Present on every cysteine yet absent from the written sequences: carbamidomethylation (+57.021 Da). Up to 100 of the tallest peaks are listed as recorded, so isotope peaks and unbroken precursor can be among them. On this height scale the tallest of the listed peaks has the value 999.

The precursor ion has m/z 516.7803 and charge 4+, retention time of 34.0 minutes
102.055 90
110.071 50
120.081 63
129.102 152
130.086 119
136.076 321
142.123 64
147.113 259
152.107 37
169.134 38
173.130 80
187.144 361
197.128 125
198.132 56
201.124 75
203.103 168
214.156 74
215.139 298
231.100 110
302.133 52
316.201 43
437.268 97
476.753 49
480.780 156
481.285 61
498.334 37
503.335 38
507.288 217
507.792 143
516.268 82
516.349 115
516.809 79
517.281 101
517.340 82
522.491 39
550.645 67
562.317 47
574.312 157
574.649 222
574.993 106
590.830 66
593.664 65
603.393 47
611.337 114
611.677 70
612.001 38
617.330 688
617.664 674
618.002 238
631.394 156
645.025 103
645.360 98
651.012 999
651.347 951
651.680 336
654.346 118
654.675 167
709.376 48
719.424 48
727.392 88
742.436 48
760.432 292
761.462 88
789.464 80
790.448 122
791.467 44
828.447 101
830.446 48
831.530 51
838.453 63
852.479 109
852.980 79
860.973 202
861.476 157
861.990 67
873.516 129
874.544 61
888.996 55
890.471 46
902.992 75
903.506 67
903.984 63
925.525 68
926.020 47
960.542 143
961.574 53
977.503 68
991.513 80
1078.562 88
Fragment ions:
102.055 → immonium E
129.102 → y1-H2O
130.086 → y1-NH3
136.076 → immonium Y
147.113 → y1
173.130 → int SL-CO
187.144 → a2
197.128 → b2-H2O
201.124 → int SL
203.103 → int TE-CO
215.139 → b2
231.100 → int TE
302.133 → int TEA
316.201 → y5++
437.268 → y7++
480.780 → y8++
481.285 → y8++ isotope
503.335 → y4
550.645 → y14+++
562.317 → y9++
574.312 → y15+++
574.649 → y15+++ isotope
590.830 → y10++
617.330 → y16+++
617.664 → y16+++ isotope
618.002 → y16+++ 2nd isotope
631.394 → y5
651.012 → y17+++
651.347 → y17+++ isotope
651.680 → y17+++ 2nd isotope
742.436 → y6-H2O
760.432 → y6
860.973 → y15++
861.476 → y15++ isotope
873.516 → y7
960.542 → y8
Call: LTEAARELGYSLEQRTVK
Conf.: 0.99
Chemical formula: C89H150N26O30
Mass error: -4.4 ppm
Intensity explained: 67%
Backbone bonds with an ion: 12 of 17
From protein: Histone PARylation factor 1 (HPF1, Q9NWY4)
Location: 192-209
Protein's organism: Homo sapiens
Precursor neutral mass: 2063.092 Da

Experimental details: The sample comes from Homo sapiens. The digestion used trypsin. The peptide ions were fragmented by HCD.